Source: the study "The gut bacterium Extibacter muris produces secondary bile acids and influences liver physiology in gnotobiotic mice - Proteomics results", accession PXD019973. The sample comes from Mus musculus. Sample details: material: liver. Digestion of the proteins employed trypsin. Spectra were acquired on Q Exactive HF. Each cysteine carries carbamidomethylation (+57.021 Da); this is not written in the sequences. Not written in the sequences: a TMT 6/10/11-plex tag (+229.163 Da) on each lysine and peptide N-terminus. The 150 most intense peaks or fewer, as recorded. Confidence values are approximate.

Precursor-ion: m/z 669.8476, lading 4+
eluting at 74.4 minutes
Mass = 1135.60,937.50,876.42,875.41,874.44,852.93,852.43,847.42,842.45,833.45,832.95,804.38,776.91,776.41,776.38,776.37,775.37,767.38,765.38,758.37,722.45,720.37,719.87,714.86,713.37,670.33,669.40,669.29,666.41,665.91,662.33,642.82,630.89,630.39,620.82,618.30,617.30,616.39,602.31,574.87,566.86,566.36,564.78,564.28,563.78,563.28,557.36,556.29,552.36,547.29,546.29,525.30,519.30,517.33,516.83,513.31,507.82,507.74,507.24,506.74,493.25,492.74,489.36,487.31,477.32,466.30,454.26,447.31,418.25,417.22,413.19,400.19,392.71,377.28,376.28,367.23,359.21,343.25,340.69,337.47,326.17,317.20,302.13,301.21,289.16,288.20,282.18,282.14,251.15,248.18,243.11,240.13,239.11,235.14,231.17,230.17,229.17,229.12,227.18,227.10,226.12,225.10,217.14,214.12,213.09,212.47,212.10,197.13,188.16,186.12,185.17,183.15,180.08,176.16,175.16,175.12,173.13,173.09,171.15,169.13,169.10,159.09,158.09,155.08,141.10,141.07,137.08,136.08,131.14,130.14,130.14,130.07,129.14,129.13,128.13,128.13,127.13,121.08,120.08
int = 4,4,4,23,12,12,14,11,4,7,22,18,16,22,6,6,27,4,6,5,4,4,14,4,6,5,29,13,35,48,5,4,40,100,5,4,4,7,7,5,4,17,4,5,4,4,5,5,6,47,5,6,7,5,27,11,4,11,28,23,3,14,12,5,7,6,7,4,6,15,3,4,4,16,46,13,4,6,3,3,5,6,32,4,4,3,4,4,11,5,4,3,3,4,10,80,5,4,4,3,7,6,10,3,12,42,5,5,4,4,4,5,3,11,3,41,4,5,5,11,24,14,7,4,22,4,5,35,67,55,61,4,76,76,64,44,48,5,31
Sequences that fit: no confident match
Measured neutral mass: 2675.361 Da